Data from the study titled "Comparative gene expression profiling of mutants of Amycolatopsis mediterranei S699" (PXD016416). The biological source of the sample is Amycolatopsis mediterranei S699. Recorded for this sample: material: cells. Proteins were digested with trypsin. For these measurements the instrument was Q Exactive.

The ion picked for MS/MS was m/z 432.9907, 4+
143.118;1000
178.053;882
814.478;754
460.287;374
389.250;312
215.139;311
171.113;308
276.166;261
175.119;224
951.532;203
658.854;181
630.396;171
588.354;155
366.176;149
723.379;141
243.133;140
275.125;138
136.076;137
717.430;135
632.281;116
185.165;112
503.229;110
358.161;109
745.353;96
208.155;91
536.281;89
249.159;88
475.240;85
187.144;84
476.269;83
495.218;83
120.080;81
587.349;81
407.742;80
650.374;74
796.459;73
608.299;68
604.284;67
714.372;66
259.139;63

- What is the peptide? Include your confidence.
  1) AVLEDIHHPSGLALTR | 0.99

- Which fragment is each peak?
  143.118	a2
171.113	b2
175.119	y1
187.144	internal-LT-28
215.139	internal-LT
243.133	internal-LE
259.139	y2-17
275.125	internal-HH
276.166	y2
358.161	internal-LED
366.176	internal-DIH
389.250	y3
407.742	y8(2+)
460.287	y4
476.269	y9(2+)
495.218	internal-EDIH
630.396	y6
658.854	y12(2+)
714.372	y13-18(2+)
717.430	y7
723.379	y13(2+)
796.459	y8-18
814.478	y8
951.532	y9

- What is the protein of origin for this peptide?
  Transketolase (RAM_14275, A0A9R0NVE1), residues 538 to 553.

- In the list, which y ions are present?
  y1, y2, y3, y4, y6, y7, y8, y9, y12 and y13.

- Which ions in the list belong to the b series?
  b2.

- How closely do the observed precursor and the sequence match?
  Error +1.1 ppm vs. calculated m/z 432.9902.